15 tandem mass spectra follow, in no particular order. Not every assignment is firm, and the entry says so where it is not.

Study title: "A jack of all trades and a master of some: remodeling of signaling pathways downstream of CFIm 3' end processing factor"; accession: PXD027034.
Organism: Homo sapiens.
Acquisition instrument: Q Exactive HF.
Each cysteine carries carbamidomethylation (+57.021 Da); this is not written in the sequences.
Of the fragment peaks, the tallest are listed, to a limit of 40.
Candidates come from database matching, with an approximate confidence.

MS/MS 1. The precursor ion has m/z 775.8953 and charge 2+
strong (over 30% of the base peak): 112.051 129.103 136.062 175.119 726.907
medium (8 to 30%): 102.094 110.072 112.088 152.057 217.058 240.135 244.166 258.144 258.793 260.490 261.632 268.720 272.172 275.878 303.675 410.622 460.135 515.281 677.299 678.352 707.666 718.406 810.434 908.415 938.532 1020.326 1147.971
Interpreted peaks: no ion series assigned
Candidates, best first: unassigned

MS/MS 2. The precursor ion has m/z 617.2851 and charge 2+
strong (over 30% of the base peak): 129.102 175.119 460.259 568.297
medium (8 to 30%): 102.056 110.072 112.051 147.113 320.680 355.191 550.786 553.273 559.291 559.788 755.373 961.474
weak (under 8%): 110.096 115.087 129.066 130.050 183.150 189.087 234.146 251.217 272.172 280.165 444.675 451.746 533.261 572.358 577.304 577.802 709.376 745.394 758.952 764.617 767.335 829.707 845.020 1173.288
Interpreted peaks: no ion series assigned
Candidates, best first: none found

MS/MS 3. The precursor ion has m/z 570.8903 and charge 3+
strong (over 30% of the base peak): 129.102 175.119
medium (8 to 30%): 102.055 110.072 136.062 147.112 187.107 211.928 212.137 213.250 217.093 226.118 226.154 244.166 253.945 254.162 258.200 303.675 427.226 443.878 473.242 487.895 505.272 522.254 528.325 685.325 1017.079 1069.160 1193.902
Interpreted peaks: no ion series assigned
Candidates, best first: no confident match

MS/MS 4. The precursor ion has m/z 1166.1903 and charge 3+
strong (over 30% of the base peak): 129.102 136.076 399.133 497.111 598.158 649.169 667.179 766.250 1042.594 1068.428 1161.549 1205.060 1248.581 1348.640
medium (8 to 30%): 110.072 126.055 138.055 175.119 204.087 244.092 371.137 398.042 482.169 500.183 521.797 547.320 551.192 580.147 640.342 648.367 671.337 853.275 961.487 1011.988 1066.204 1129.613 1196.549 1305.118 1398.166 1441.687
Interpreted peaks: no ion series assigned
Candidates, best first: unassigned

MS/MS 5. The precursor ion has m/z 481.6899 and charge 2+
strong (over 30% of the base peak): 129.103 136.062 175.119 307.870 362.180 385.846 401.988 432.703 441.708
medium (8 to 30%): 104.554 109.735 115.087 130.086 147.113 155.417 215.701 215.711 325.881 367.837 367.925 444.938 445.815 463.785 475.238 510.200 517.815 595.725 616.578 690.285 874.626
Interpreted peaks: no ion series assigned
Candidates, best first: no reliable match

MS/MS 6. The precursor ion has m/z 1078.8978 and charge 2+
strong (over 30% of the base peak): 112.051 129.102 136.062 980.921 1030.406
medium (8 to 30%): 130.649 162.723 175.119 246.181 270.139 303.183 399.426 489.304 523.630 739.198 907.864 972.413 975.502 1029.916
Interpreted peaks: no ion series assigned
Candidates, best first: unassigned

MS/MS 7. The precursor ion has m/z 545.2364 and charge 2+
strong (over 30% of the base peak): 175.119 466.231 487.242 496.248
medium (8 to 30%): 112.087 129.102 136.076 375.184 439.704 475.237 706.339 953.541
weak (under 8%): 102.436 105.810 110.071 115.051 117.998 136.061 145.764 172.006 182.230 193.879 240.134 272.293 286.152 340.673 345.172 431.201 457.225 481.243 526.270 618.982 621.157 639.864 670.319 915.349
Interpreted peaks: no ion series assigned
Candidates, best first: unassigned

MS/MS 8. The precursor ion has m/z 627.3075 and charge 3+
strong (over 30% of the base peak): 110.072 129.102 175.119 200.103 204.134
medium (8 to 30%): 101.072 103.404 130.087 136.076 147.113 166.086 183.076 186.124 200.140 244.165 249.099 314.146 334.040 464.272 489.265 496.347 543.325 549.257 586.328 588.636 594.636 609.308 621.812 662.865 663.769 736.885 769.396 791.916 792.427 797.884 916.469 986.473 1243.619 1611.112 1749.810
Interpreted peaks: no ion series assigned
Candidates, best first: unknown

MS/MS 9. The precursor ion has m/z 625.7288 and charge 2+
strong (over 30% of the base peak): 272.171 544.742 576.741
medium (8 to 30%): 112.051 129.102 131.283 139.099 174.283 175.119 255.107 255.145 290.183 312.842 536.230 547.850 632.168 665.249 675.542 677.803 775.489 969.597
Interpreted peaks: no ion series assigned
Candidates, best first: unknown

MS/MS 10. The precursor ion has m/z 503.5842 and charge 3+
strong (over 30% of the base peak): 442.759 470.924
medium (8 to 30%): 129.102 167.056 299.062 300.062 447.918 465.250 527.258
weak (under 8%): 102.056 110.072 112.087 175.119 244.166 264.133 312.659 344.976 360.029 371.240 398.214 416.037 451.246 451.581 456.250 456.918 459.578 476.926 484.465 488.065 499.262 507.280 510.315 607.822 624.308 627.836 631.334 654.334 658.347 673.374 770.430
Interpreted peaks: no ion series assigned
Candidates, best first: unidentified

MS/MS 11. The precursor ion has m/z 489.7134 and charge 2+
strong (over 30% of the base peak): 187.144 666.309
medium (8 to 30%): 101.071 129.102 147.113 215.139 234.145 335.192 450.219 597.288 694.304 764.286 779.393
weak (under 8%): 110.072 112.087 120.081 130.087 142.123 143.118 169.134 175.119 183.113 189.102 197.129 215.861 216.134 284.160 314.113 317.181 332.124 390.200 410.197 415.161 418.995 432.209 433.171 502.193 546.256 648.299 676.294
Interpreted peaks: {"120.081": "immonium F", "129.102": "y(1)-H2O", "130.087": "y(1)-NH3", "147.113": "y(1)", "187.144": "a(2)", "197.129": "b(2)-H2O", "215.139": "b(2)", "216.134": "y(2)-H2O", "234.145": "y(2)", "284.160": "b(3)-H3PO4", "317.181": "y(3)-H2O", "335.192": "y(3)", "390.200": "y(7)-H3PO4^2+", "432.209": "y(4)-H2O", "450.219": "y(4)", "546.256": "b(5)-H3PO4", "597.288": "y(5)", "666.309": "y(6)-H3PO4", "764.286": "y(6)", "779.393": "y(7)-H3PO4"}
Candidates, best first:
1) TLS[Phospho]FDTSK: almost certain

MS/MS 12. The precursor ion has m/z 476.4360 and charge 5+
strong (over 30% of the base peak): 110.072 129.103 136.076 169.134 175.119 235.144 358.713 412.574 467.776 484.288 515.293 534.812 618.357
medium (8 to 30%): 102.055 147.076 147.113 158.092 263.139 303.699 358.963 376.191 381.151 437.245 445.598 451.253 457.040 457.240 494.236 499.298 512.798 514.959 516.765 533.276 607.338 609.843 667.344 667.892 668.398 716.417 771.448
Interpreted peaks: no ion series assigned
Candidates, best first: none found

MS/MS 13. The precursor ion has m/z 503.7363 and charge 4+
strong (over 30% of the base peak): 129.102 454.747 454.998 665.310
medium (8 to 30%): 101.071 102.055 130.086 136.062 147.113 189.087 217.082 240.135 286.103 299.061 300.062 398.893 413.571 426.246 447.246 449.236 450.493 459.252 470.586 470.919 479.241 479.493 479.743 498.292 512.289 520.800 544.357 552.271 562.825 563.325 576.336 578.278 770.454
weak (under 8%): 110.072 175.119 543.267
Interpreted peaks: no ion series assigned
Candidates, best first: unidentified

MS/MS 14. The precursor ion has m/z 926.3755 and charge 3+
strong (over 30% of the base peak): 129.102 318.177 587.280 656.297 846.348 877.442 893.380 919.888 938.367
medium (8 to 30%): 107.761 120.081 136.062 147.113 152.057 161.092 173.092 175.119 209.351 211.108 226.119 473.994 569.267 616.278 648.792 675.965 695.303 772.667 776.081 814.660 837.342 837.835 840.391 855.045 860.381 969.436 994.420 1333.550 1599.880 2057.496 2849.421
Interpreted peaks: no ion series assigned
Candidates, best first: no confident match

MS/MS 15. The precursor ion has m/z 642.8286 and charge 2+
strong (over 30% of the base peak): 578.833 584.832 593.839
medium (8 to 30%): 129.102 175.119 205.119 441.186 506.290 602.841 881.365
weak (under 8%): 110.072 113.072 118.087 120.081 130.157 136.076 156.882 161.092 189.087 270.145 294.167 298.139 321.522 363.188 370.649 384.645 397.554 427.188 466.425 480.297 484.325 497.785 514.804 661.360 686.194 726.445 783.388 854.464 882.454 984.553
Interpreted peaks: no ion series assigned
Candidates, best first: no confident match